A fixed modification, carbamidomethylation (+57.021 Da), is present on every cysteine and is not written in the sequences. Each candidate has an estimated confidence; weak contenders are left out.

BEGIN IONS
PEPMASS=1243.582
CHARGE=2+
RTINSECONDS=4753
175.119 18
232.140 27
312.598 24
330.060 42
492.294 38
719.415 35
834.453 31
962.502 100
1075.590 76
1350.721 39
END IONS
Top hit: DSFDDTNNNLFQLGADNIFLGR
How sure: very likely
Mods: none
Elemental formula: C108H160N30O38
Calculated mass: 2485.1510 Da
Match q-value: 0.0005
What each peak is: 962.502 y9, 1075.590 y10, 1350.721 y12, 492.294 y4, 719.415 y6, 834.453 y7, 232.140 y2, 175.119 y1

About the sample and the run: The sample was prepared from Klebsiella pneumoniae. Recorded for this sample: extract: phosphopeptide enrichment. For digestion, trypsin was used. Spectra were acquired on TripleTOF 5600.